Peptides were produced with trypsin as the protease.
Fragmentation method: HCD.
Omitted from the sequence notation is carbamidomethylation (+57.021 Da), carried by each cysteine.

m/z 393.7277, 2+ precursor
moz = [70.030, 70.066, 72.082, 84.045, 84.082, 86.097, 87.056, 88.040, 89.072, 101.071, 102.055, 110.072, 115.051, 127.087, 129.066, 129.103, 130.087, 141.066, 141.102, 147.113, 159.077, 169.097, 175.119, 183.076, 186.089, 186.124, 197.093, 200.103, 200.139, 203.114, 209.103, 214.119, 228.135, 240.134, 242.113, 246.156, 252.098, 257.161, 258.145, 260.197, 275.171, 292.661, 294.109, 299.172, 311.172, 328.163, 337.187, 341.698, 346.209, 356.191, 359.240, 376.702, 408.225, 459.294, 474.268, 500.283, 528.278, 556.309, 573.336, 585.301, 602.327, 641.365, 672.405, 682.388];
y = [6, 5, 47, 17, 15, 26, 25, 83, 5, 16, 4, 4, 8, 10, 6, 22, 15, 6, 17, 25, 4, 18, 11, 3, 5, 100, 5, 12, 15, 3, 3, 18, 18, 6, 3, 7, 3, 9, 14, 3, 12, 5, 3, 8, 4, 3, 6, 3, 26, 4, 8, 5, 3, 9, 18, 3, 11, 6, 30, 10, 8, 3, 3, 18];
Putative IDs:
  NVNIAQK (0.99)
Modified residues: none
Chemical formula: C33H59N11O11
Calculated monoisotopic mass: 785.4396 Da
Cleavages seen: 6 of 6
Peaks accounted for:
- 72.082: immonium V
- 84.045: immonium Q-NH3
- 84.082: immonium K-NH3
- 86.097: immonium L/I
- 87.056: a1
- 101.071: immonium Q
- 129.103: y1-H2O
- 130.087: y1-NH3
- 147.113: y1
- 186.124: a2
- 197.093: b2-NH3
- 200.103: internal AQ
- 200.139: internal NI-CO
- 214.119: b2
- 228.135: internal NI
- 257.161: y2-H2O
- 258.145: y2-NH3
- 275.171: y2
- 299.172: internal NIA
- 328.163: b3
- 346.209: y3
- 459.294: y4
- 556.309: y5-NH3
- 573.336: y5
- 672.405: y6